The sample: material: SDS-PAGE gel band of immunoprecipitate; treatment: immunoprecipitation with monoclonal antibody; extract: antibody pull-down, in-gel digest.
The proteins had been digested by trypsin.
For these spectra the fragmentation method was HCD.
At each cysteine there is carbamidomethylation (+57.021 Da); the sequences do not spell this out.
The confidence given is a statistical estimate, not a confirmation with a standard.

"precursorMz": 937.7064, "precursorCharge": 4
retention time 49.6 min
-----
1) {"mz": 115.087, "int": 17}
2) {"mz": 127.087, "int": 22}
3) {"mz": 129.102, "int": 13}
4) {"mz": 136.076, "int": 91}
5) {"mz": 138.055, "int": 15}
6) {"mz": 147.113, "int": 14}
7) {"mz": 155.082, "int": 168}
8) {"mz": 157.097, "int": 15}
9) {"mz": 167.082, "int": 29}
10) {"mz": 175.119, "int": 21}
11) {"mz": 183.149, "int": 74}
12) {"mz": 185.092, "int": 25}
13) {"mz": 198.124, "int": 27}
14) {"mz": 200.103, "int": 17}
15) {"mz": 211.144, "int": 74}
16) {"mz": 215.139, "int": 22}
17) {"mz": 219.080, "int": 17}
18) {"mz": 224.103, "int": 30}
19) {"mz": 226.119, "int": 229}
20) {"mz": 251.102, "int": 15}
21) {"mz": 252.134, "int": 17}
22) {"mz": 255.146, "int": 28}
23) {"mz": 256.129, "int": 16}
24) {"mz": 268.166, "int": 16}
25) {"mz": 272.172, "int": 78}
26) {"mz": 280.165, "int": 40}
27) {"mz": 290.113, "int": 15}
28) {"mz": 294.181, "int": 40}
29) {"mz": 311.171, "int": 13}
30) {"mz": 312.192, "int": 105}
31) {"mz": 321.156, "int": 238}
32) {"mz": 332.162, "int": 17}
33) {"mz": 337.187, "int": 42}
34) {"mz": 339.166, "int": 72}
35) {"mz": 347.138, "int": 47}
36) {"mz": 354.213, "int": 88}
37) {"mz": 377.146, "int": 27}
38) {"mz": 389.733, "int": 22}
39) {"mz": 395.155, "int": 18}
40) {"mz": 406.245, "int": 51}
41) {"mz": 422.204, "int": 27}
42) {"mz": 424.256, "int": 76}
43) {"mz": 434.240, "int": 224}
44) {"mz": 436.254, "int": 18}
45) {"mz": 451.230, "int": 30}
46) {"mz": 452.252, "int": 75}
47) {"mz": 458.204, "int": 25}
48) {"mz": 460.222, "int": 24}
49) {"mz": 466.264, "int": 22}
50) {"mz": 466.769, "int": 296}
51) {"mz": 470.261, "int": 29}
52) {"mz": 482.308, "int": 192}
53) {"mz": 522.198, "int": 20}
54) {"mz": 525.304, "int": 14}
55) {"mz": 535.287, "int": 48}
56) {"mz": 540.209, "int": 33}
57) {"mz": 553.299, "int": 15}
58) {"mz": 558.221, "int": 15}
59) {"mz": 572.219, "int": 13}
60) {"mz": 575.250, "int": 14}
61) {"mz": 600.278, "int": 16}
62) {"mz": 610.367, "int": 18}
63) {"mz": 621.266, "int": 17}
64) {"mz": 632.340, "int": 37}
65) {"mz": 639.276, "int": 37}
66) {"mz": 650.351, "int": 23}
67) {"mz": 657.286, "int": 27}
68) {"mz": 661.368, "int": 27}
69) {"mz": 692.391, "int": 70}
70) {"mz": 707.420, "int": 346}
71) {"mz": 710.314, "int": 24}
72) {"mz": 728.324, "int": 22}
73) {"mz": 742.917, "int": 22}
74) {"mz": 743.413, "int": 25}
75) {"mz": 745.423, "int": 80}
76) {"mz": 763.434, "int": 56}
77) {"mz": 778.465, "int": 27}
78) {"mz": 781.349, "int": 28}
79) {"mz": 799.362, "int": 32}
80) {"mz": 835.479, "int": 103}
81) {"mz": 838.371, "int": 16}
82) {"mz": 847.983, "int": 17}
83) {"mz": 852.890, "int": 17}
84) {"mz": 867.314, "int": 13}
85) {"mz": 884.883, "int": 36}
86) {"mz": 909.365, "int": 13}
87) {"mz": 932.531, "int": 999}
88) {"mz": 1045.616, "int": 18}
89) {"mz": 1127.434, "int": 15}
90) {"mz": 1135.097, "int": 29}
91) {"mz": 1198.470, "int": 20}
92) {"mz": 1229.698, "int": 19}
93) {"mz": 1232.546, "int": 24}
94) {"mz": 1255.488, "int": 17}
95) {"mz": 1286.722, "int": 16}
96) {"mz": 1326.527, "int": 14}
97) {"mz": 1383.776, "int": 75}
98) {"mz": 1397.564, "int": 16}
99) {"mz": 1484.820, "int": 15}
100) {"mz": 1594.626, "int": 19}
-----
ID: GSYSYVAAGSSGNDYDLM[+15.9949]AQPITPGPSIPGAPQPIPR
Confidence in the match: 0.99
Calculated mass: 3746.7886 Da | Mass error: +2.1 ppm | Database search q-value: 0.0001 | Source protein: Lysine-specific histone demethylase 1A (KDM1A, O60341) | Protein positions: 759-795 | Organism: Homo sapiens | Precursor neutral mass: 3746.796 Da | Order not shown by the fragments: G1-S4, G9-Y15, L17-Q20, P21-I22, P26-S27, P34-I35
Peak labels:
- 127.09: int. PG-CO
- 136.08: Imm-Y
- 155.08: int. PG
- 157.10: int. PS-CO
- 167.08: int. PS-H2O
- 175.12: y1
- 183.15: int. PI-CO
- 185.09: int. PS
- 198.12: int. QP-CO
- 200.10: int. AQ
- 211.14: int. PI
- 215.14: int. IT
- 219.08: int. M[+15.9949]A
- 226.12: int. QP
- 251.10: int. SY
- 252.13: int. PGP
- 255.15: y2-NH3
- 256.13: int. TPG
- 268.17: int. IPG
- 272.17: y2
- 290.11: b3-H2O
- 294.18: int. PIT-H2O
- 312.19: int. PIT
- 332.16: int. LM[+15.9949]A
- 339.17: int. PGPS
- 347.14: int. M[+15.9949]AQ
- 354.21: y6 2+
- 377.15: b4-H2O
- 389.73: y7 2+
- 395.16: b4
- 436.25: int. PQPI
- 451.23: int. PGAPQ
- 452.25: int. PGPSI
- 460.22: int. LM[+15.9949]AQ
- 466.26: int. PITPG
- 466.77: y9 2+
- 482.31: y4
- 540.21: b5-H2O
- 558.22: b5
- 610.37: y5
- 639.28: b6-H2O
- 657.29: b6
- 692.39: y14 2+
- 707.42: y6
- 710.31: b7-H2O
- 728.32: b7
- 742.92: y15 2+
- 743.41: y15 2+ isotope
- 778.47: y7
- 781.35: b8-H2O
- 799.36: b8
- 835.48: y8
- 838.37: b9-H2O
- 847.98: y17 2+
- 932.53: y9
- 1045.62: y10
- 1135.10: y22 2+
- 1229.70: y12
- 1286.72: y13
- 1383.78: y14
- 1484.82: y15
- 1594.63: b16